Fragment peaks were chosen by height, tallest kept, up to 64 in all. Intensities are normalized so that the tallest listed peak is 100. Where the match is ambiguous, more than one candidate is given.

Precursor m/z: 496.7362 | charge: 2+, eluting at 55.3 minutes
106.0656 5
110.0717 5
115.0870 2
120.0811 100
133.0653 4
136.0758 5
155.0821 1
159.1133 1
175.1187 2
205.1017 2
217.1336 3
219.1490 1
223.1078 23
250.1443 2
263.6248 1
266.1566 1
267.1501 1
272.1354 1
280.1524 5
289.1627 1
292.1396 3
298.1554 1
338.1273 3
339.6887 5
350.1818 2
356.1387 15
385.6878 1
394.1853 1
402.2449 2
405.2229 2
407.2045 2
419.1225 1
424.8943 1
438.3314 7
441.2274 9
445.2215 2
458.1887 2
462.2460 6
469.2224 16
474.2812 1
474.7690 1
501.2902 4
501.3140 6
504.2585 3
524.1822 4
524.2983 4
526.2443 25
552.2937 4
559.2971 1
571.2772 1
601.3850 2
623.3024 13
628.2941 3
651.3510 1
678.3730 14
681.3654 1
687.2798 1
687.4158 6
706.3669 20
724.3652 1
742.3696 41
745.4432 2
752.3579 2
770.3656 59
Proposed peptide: M[Oxidation]AHLGPFFG [strong, 95%]
Mods: oxidation on M1; Explained intensity: 74%; Cleavages seen: 5 of 8; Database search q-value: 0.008; Source protein: Enamelin (ENAM, Q9NRM1); Organism: Homo sapiens
What each peak is:
ion	m/z
imm(H)	110.0717
imm(F)	120.0811
b2-CH4SO	155.0821
y2	223.1078
b5 2+	263.6248
b3-CH4SO	292.1396
b3-H2O	338.1273
b3	356.1387
b7 2+	385.6878
b4-CH4SO	405.2229
a4	441.2274
b5-CH4SO	462.2460
b4	469.2224
b5	526.2443
b6-CH4SO	559.2971
b6	623.3024
b7-CH4SO	706.3669
a7	742.3696
b7-H2O	752.3579
b7	770.3656

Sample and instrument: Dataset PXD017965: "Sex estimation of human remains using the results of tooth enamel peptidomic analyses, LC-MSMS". Biological source: Homo sapiens. Experimental condition: material: tooth enamel (archaeological remains). Protease: none. Data acquired on Q Exactive.